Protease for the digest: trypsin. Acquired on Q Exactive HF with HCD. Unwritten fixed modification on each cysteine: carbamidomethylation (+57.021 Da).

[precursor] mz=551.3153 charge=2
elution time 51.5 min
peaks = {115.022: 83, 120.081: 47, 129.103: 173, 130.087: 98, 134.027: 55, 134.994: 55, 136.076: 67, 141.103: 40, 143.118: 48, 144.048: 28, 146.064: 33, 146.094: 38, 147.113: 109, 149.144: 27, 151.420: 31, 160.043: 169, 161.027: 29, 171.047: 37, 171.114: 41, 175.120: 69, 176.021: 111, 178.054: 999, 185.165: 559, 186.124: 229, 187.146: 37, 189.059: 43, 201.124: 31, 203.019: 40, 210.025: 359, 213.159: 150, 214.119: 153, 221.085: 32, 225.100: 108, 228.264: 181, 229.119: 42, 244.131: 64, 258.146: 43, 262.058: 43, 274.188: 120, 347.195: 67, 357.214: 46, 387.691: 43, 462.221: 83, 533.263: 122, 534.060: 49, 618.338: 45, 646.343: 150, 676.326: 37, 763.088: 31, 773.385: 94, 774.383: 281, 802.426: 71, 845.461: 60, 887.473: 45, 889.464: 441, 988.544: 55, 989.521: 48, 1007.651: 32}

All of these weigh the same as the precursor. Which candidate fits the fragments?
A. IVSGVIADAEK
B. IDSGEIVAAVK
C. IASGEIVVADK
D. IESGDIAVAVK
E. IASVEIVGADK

Answer: A
The matched b and y ions number 10 for A, 3 for B, 2 for C, 2 for D and 2 for E.

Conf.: fairly confident, 90%
Fragment annotation: y1-H2O 129.103, y1-NH3 130.087, y1 147.113, a2 185.165, b2 213.159, internal VSG 244.131, y2-H2O 258.146, y3 347.195, b4 357.214, y4 462.221, y5 533.263, y6 646.343, y8 802.426, y9 889.464, y10 988.544